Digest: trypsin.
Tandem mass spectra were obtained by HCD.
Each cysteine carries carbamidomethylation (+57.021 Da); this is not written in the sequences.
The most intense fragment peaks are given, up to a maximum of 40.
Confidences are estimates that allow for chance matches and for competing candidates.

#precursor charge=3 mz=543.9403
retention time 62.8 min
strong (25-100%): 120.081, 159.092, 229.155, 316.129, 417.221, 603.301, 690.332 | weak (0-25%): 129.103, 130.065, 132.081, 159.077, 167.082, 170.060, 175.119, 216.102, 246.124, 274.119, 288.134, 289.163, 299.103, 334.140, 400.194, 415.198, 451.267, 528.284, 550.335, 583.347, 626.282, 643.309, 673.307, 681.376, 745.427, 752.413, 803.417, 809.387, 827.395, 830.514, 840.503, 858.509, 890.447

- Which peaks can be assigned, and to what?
  - y1 +R, 175.12
- y2 +N, 289.16
- y3 +Q, 417.22
- y4 +W, 603.30
- y5 +S, 690.33
- y6 +I, 803.42
- y7 +S, 890.45
- b2 +WE, 316.13
- b3 +V, 415.20
- b4 +L, 528.28
- b5 +D, 643.31
- b7 +PS, 827.40
- y3-NH3, 400.19
- y5-NH3, 673.31
- b7-H2O, 809.39
- a2, 288.13
- int(SW-CO), 246.12
- int(SW), 274.12
- Imm-W, 159.09

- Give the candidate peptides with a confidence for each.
  #1 WEVLDPSISWQNR	0.99
Likely also present: DAFAMVYLR [z=2] - b3 334.14, y3 451.27, y4 550.34, y5 681.38, y6 752.41